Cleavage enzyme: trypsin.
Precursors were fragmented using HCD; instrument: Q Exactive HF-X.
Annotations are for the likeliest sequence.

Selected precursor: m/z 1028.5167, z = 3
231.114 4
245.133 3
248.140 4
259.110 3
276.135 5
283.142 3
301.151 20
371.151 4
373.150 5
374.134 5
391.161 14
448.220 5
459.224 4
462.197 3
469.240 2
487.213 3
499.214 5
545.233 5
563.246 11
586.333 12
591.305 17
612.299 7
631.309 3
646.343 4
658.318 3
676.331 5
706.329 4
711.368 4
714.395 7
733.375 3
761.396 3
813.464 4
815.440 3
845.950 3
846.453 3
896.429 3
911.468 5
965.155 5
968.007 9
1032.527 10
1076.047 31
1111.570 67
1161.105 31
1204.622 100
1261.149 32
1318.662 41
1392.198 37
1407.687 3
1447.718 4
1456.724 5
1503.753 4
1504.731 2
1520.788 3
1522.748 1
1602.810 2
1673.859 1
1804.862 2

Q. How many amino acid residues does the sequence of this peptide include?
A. The peptide has 28 residues.

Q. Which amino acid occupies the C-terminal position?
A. The residue is arginine (R).

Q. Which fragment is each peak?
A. y4 at 591.305 | y5 +D at 706.329 | y10(2+) at 612.299 | y12 +AL at 1407.687 | y13 +L at 1520.788 | y15(2+) +AV at 845.950 | y16(2+) +M at 911.468 | y17(2+) +I at 968.007 | y18(2+) +E at 1032.527 | y19(2+) +S at 1076.047 | y20(2+) +A at 1111.570 | y21(2+) +V at 1161.105 | y22(2+) +S at 1204.622 | y23(2+) +I at 1261.149 | y24(2+) +D at 1318.662 | y25(2+) +F at 1392.198 | b3 +TAQ at 301.151 | b4 +F at 448.220 | b5 +D at 563.246 | b6 +I at 676.331 | y13-NH3 at 1503.753 | y14-NH3 at 1602.810 | y15-NH3 at 1673.859 | y16-NH3 at 1804.862 | y26-NH3(2+) at 1447.718 | b3-H2O at 283.142 | b5-H2O at 545.233 | b6-H2O at 658.318 | int(IM) at 245.133 | int(QF-CO) at 248.140 | int(QF) at 276.135 | int(QFD) at 391.161 | int(AQFD) at 462.197 | y15(2+) iso1 at 846.453

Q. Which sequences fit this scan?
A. TAQFDISVASEIMAVLALTSSLEDMRER (secure, 99%)

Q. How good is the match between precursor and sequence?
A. Error -1.0 ppm vs. calculated m/z 1028.5178.